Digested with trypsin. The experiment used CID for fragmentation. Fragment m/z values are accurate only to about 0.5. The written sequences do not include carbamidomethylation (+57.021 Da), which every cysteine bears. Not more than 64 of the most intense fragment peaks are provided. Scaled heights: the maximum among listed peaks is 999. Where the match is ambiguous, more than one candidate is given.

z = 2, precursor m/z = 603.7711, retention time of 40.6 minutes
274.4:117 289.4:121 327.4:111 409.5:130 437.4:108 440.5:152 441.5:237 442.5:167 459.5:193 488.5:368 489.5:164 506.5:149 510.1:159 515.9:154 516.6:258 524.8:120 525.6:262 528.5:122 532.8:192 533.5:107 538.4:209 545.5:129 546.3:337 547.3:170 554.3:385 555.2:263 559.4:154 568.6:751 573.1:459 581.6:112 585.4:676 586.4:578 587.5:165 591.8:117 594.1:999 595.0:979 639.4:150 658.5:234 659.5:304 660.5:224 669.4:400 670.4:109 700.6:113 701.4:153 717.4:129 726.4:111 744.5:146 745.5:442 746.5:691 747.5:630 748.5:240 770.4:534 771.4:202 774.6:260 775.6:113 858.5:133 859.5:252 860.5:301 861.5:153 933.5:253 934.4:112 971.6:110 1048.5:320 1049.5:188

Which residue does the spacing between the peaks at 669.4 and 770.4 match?
That is a gap of 101.0, so it matches threonine (T) (residue mass 101.0).

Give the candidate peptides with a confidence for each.
GTDYTYDLMK, 99%

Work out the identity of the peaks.
506.5 (y4), 669.4 (y5 +Y), 770.4 (y6 +T), 933.5 (y7 +Y), 1048.5 (y8 +D), 524.8 (y8++), 437.4 (b4), 538.4 (b5 +T), 701.4 (b6 +Y), 670.4 (y5 M+1), 771.4 (y6 M+1), 934.4 (y7 M+1), 1049.5 (y8 M+1)

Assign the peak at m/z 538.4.
The identity of the m/z 538.4 peak is b5: the first 5 residues (GTDYT), charge 1+.